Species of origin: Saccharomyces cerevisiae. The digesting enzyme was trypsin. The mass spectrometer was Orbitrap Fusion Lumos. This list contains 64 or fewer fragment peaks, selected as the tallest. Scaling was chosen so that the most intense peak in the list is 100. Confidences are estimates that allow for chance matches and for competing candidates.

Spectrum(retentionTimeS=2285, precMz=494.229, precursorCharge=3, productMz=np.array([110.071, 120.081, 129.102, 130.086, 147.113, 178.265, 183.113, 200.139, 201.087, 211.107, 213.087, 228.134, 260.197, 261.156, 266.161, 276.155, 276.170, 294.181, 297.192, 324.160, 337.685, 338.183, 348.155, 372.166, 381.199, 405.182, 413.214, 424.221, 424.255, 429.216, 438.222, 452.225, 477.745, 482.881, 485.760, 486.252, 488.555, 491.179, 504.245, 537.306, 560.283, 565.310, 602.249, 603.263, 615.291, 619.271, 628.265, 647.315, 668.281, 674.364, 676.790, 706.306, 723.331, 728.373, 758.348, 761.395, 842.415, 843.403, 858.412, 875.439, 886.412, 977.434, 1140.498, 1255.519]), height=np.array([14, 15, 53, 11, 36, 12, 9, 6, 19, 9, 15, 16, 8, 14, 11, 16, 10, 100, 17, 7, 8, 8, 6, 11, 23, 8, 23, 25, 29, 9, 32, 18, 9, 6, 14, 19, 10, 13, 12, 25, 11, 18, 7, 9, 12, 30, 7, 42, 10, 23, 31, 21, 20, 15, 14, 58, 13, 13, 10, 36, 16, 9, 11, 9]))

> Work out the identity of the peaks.
y2 276.155; y3 413.214; y4 560.283; y5 647.315; y5^2+ 324.160; y8 977.434; y9 1140.498; y10 1255.519; y10^2+ 628.265; y11^2+ 676.790; b4 504.245; b5 619.271; b6 706.306; b10^2+ 603.263; y6-17 758.348; y11-17^2+ 668.281; b5-17 602.249; precursor-17^3+ 488.555; int SFH 372.166; int PDYD 491.179; immonium H 110.071; immonium F 120.081

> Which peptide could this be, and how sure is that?
KPDYDSQSFHKE
Reliability: 99%

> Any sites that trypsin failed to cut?
1 missed, following K11.

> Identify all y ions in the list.
y2, y3, y4, y5, y8, y9, y10 and y11.

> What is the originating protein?
RNA-binding protein RMD9-like, mitochondrial (YBR238C, P38330), residues 229 to 240; the same sequence is also encoded elsewhere (other genes: 1).